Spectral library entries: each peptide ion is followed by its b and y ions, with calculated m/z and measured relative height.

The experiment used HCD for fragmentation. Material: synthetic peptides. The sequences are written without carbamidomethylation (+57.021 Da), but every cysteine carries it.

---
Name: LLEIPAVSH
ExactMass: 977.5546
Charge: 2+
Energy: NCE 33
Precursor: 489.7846
MZ: [156.077, 227.175, 243.109, 255.637, 342.177, 356.218, 413.214, 510.267, 623.351, 752.394, 865.478]
height: [75, 51, 43, 6, 12, 32, 4, 100, 14, 19, 4]
ann: ["y1", "b2", "y2", "y5(2+)", "y3", "b3", "y4", "y5", "y6", "y7", "y8"]

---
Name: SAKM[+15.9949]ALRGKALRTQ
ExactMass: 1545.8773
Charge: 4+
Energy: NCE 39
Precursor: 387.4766
MZ: [147.076, 159.076, 248.124, 287.171, 371.900, 404.225, 463.610, 465.286, 517.309, 521.828, 557.346, 572.337, 588.346, 630.864, 716.441, 773.463]
height: [4, 36, 6, 6, 4, 47, 4, 11, 66, 23, 100, 4, 49, 19, 9, 32]
ann: ["y1", "b2", "y2", "b3", "y10(3+)", "y3", "y12(3+)", "y8(2+)", "y4", "y9(2+)", "y10(2+)", "b11(2+)", "y5", "y11(2+)", "y6", "y7"]

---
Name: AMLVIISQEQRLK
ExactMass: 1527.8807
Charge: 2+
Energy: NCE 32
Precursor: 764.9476
MZ: [147.113, 203.085, 260.197, 316.169, 415.237, 444.749, 501.291, 528.321, 544.357, 557.833, 607.367, 641.405, 663.909, 673.399, 729.429, 801.458, 888.490, 1001.574, 1114.658, 1213.726, 1269.698, 1326.810]
height: [12, 53, 12, 99, 61, 6, 6, 22, 15, 19, 17, 4, 22, 11, 4, 19, 89, 100, 96, 28, 6, 8]
ann: ["y1", "b2", "y2", "b3", "b4", "y7(2+)", "y8(2+)", "b5", "y4", "y9(2+)", "y10(2+)", "b6", "y11(2+)", "y5", "y12(2+)", "y6", "y7", "y8", "y9", "y10", "b11", "y11"]

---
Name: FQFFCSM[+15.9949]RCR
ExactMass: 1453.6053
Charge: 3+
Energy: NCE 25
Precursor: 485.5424
MZ: [276.134, 423.203, 443.178, 516.712, 590.246, 654.276]
height: [17, 1, 3, 12, 100, 16]
ann: ["b2", "b3", "y6(2+)", "y7(2+)", "y8(2+)", "y9(2+)"]

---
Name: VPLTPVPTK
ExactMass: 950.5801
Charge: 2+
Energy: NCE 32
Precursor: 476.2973
MZ: [147.113, 197.128, 248.160, 271.171, 310.213, 321.695, 345.213, 411.260, 426.763, 444.282, 508.313, 541.334, 607.381, 642.382, 755.466, 852.519]
height: [10, 24, 5, 3, 5, 2, 83, 8, 100, 4, 9, 59, 4, 71, 40, 20]
ann: ["y1", "b2", "y2", "y5(2+)", "b3", "y6(2+)", "y3", "b4", "y8(2+)", "y4", "b5", "y5", "b6", "y6", "y7", "y8"]